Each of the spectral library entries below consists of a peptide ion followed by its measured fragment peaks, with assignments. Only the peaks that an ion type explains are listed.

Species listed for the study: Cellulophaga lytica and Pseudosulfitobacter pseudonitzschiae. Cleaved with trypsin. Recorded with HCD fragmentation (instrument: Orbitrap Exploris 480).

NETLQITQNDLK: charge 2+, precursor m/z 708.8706
101.071 ... 5 "imm. Q"
102.055 ... 6 "imm. E"
129.102 ... 5 "y1-18"
130.086 ... 4 "y1-17"
147.112 ... 9 "y1"
187.144 ... 12 "int. TL-28"
197.130 ... 4 "int. TL-18"
215.140 ... 9 "int. TL"
216.098 ... 37 "a2"
226.083 ... 23 "b2-18"
227.067 ... 4 "b2-17"
242.151 ... 9 "int. LQ"
244.093 ... 76 "b2"
260.198 ... 13 "y2"
325.186 ... 4 "int. TLQ-18"
327.130 ... 54 "b3-18"
328.113 ... 8 "b3-17"
343.200 ... 11 "int. TLQ"
345.141 ... 41 "b3"
358.134 ... 4 "int. QND"
375.222 ... 8 "y3"
440.214 ... 28 "b4-18"
458.226 ... 10 "b4"
471.258 ... 9 "y4-18"
472.242 ... 4 "y4-17"
489.268 ... 19 "y4"
568.274 ... 6 "b5-18"
569.262 ... 6 "b5-17"
600.303 ... 10 "y5-17"
617.326 ... 17 "y5"
699.365 ... 7 "b6"
700.354 ... 11 "precursor-17^2"
701.346 ... 6 "y6-17"
718.374 ... 100 "y6"
831.457 ... 83 "y7"
941.507 ... 11 "y8-18"
942.493 ... 42 "y8-17"
959.517 ... 81 "y8"
1055.574 ... 3 "y9-17"
1072.600 ... 55 "y9"
1156.623 ... 7 "y10-17"
1173.648 ... 59 "y10"
Estimated probability: 0.99

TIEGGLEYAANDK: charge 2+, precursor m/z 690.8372
102.055 ... 2 "imm. E"
129.102 ... 4 "y1-18"
136.076 ... 3 "imm. Y"
143.118 ... 3 "int. GL-28"
147.113 ... 3 "y1"
171.113 ... 2 "int. GL"
187.144 ... 100 "a2"
215.139 ... 27 "b2"
228.134 ... 2 "int. GGL"
243.134 ... 3 "int. IE"
244.092 ... 3 "int. EGG"
262.140 ... 3 "y2"
344.182 ... 3 "b3"
357.176 ... 2 "int. IEGG"
359.155 ... 2 "y3-17"
376.183 ... 8 "y3"
430.197 ... 1 "y4-17"
440.214 ... 4 "b5-18"
447.220 ... 13 "y4"
458.228 ... 2 "b5"
518.258 ... 15 "y5"
681.321 ... 21 "y6"
792.354 ... 4 "y7-18"
810.364 ... 17 "y7"
923.451 ... 4 "y8"
980.470 ... 9 "y9"
1037.490 ... 33 "y10"
1148.523 ... 11 "y11-18"
1166.534 ... 56 "y11"
Estimated probability: 0.99

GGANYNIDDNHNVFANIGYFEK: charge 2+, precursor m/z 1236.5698
120.081 ... 10 "imm. F"
129.102 ... 13 "y1-18"
136.076 ... 14 "imm. Y"
147.113 ... 14 "y1"
186.088 ... 9 "b3"
258.145 ... 14 "y2-18"
276.156 ... 17 "y2"
277.119 ... 7 "int. FE"
278.114 ... 9 "int. NY"
300.131 ... 14 "b4"
423.225 ... 62 "y3"
435.199 ... 12 "a5"
446.167 ... 13 "b5-17"
463.194 ... 22 "b5"
560.211 ... 17 "b6-17"
577.237 ... 12 "b6"
586.289 ... 26 "y4"
643.309 ... 100 "y5"
673.292 ... 21 "b7-17"
690.323 ... 21 "b7"
756.393 ... 36 "y6"
805.352 ... 8 "b8"
870.438 ... 35 "y7"
920.372 ... 7 "b9"
941.475 ... 37 "y8"
1005.475 ... 14 "y17^2"
1087.011 ... 11 "y18^2"
1088.541 ... 51 "y9"
1171.483 ... 19 "b11"
1187.610 ... 18 "y10"
1228.062 ... 67 "precursor-17^2"
1285.524 ... 21 "b12"
1301.655 ... 27 "y11"
1356.604 ... 8 "a13"
1367.566 ... 12 "b13-17"
1384.594 ... 26 "b13"
1438.709 ... 13 "y12"
1531.655 ... 16 "b14"
1552.754 ... 11 "y13"
1553.767 ... 12 "y13 iso1"
1602.705 ... 12 "b15"
1667.801 ... 10 "y14"
1716.746 ... 9 "b16"
1717.748 ... 10 "b16 iso1"
1782.818 ... 17 "y15"
1829.820 ... 10 "b17"
Estimated probability: 0.99

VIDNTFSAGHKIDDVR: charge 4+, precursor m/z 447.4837
110.071 ... 17 "imm. H"
120.081 ... 95 "imm. F"
175.119 ... 23 "y1"
185.165 ... 35 "a2"
213.161 ... 11 "b2"
274.188 ... 100 "y2"
331.125 ... 7 "int. DNT"
353.156 ... 8 "int. SAGH"
366.529 ... 7 "y10^3"
441.743 ... 9 "y7^2"
470.259 ... 19 "y8^2"
504.241 ... 11 "y4"
505.773 ... 15 "y9^2"
525.272 ... 11 "b5-18"
543.276 ... 16 "b5"
549.289 ... 74 "y10^2"
617.326 ... 27 "y5"
622.823 ... 16 "y11^2"
673.347 ... 14 "y12^2"
730.370 ... 8 "y13^2"
745.420 ... 24 "y6"
787.879 ... 9 "y14^2"
Estimated probability: 0.99

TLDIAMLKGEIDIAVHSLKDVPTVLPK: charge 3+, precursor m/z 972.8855
110.071 ... 16 "imm. H"
129.103 ... 29 "y1-18"
211.143 ... 10 "int. LP"
226.156 ... 13 "y2-18"
244.165 ... 100 "y2"
330.167 ... 29 "b3"
357.249 ... 12 "y3"
514.285 ... 11 "b5"
627.311 ... 12 "b6-18"
645.329 ... 16 "b6"
654.423 ... 13 "y6"
667.395 ... 25 "y12^2"
740.399 ... 11 "b7-18"
753.478 ... 11 "y7"
868.515 ... 10 "y8"
904.490 ... 10 "b17^2"
967.207 ... 18 "precursor-17^3"
996.626 ... 10 "y9"
1016.082 ... 44 "y19^2"
1080.114 ... 31 "y20^2"
1132.135 ... 15 "b21^2"
1136.661 ... 18 "y21^2"
1196.703 ... 10 "y11"
1202.179 ... 16 "y22^2"
1237.697 ... 22 "y23^2"
1280.714 ... 12 "b24^2"
1300.659 ... 16 "b12"
1333.767 ... 10 "y12"
1337.256 ... 20 "b25^2"
1337.751 ... 55 "b25^2 iso1"
Estimated probability: 0.99

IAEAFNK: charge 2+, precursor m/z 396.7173
120.081 ... 23 "imm. F"
129.102 ... 64 "y1-18"
130.087 ... 15 "y1-17"
147.113 ... 35 "y1"
157.134 ... 41 "a2"
185.129 ... 28 "b2"
244.130 ... 7 "y2-17"
261.157 ... 28 "y2"
272.126 ... 12 "int. AEA"
391.197 ... 10 "y3-17"
408.224 ... 18 "y3"
479.262 ... 29 "y4"
590.293 ... 13 "y5-18"
591.281 ... 6 "y5-17"
608.303 ... 53 "y5"
679.341 ... 100 "y6"
Estimated probability: 0.99